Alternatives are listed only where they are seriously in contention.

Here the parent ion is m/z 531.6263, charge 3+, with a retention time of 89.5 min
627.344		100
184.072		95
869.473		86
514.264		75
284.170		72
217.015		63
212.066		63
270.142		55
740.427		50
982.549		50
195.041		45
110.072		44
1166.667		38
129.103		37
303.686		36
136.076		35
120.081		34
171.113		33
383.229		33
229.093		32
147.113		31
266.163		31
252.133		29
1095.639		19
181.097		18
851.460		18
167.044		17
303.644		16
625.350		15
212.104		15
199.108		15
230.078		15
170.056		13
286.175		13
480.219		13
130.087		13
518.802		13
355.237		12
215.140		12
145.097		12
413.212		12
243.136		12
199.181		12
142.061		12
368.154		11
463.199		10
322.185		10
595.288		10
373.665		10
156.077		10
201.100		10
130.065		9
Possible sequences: {"NNPTALIELLTEHK": "99%"}
Modified residues: none
Monoisotopic mass: 1591.8570 Da
Error: +0.1 ppm
Explained intensity: 68%
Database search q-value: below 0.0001
Assignments: 147.113 y1+, 284.170 y2+, 413.212 y3+, 514.264 y4+, 627.344 y5+, 740.427 y6+, 869.473 y7+, 982.549 y8+, 1095.639 y9+, 1166.667 y10+, 229.093 b2+, 129.103 y1-H2O+, 130.087 y1-NH3+, 266.163 y2-H2O+, 851.460 y7-H2O+, 625.350 y11-H2O++, 212.066 b2-NH3+, 480.219 b5-H2O+, 201.100 a2+, 171.113 int(PT-CO), 181.097 int(PT-H2O), 199.108 int(PT), 212.104 int(NP), 215.140 int(LT), 243.136 int(IE), 252.133 int(PTA-H2O), 270.142 int(PTA), 286.175 int(TAL), 368.154 int(TEH), 383.229 int(PTAL), 110.072 imm(H)

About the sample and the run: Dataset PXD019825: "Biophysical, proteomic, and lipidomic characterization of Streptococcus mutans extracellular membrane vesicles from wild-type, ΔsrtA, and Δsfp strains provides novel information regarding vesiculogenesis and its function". Taxonomy: Streptococcus mutans serotype C. The sample: material: cytoplasmic membrane; medium: Terleckyj defined medium; genotype: wild type. Protease used: trypsin. Data acquired on Q Exactive HF.